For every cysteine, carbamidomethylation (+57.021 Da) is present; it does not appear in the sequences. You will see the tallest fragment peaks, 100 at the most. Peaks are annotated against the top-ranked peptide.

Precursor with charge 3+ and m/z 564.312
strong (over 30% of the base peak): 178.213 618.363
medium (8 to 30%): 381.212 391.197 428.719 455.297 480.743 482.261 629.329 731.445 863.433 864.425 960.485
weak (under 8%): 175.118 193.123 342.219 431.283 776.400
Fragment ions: 381.212 y3 | 482.261 y4 | 629.329 y5 | 776.400 y6 | 863.433 y7 | 960.485 y8 | 480.743 y8^2 | 342.219 b2 | 455.297 b3 | 618.363 b4 | 731.445 b5
Hits:
  K[GG]VLYLPSFFTYAK (confidence 99%)
PTMs: a diglycine remnant of ubiquitin on K1; Chemical formula: C84H123N17O20; Calculated mass: 1689.9130 Da; Intensity explained: 57%; Bond coverage: 9 of 12

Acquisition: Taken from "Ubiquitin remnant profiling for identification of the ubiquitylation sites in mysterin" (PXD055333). Biological source: Homo sapiens. Sample details: strain: HEK293T; material: cells; genotype: mysterin RZ finger mutant (H4509A) overexpression; extract: K-ε-GG ubiquitin remnant peptide enrichment. Peptides were produced with trypsin as the protease. Fragmentation: HCD; instrument: Orbitrap Fusion Lumos.